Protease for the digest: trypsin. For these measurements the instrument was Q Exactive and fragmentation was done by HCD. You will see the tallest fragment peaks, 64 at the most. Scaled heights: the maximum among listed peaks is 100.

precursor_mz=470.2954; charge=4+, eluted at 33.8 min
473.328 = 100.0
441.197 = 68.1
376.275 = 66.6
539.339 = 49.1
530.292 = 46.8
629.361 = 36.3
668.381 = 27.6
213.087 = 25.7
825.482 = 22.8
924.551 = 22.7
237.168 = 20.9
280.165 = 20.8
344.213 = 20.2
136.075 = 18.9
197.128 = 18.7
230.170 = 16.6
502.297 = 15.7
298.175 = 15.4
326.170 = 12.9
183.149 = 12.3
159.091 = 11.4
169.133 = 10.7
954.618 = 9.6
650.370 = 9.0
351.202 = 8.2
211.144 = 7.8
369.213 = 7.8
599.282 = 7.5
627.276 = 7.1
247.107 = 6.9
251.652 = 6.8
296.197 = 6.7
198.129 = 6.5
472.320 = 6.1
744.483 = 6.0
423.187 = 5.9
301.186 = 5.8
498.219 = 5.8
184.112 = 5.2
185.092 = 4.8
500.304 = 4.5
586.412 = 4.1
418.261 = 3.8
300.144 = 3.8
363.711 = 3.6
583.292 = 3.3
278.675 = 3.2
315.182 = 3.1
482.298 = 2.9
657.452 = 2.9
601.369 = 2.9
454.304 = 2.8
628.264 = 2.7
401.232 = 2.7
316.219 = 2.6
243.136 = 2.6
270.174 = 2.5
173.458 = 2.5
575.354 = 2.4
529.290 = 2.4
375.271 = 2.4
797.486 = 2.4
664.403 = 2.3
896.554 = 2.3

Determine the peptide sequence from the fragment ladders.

A neutral mass of 1877.152 Da follows from the precursor at m/z 470.2954 with charge 4+.

y series, C-terminal residue first, counted from water plus a proton (19.018):
y1 376.275: +357.257 = K(+229.16)
y2 473.328: +97.053 = P
y3 586.412: +113.084 = L/I
y4 657.452: +71.040 = A
y5 744.483: +87.031 = S
y7 954.618: +210.135 = a gap that may be L/I + P (this step gives no order)
Between the last y ion and the whole peptide (MH+): 923.54 = residues not identified by this step

b ladder, starting at 1.007 for a proton, read from the N-terminus:
b1 344.213: +343.206 = N with the terminal +229.16
b2 530.292: +186.079 = W
b3 629.361: +99.069 = V
b5 825.482: +196.121 = a gap that may be P + V (this step gives no order)
b6 924.551: +99.069 = V

What the steps support is [TMT6plex]-NWV<196.121>V<210.135>SALPK[TMT6plex]; they leave the rest open. Mass does not tell L from I, so L stands for either.

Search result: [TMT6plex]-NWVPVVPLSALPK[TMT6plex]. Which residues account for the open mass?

196.121 Da is PV, whose residues add up to 196.121.
210.135 Da is PL, whose residues add up to 210.137.
Calculated mass 1877.154 Da; observed 1877.152 Da.

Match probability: 99%
Peak annotations: 159.091 is imm W; 169.133 is int VP-CO; 183.149 is int PL-CO; 197.128 is int VP; 211.144 is int PL; 230.170 is tag ion; 237.168 is y2++; 280.165 is int PLS-H2O; 296.197 is int VPV; 298.175 is int PLS; 316.219 is a1; 344.213 is b1; 369.213 is int PLSA; 376.275 is y1; 473.328 is y2; 482.298 is int PLSAL; 502.297 is a2; 530.292 is b2; 586.412 is y3; 601.369 is a3; 629.361 is b3; 657.452 is y4; 744.483 is y5; 797.486 is a5; 825.482 is b5; 896.554 is a6; 924.551 is b6; 954.618 is y7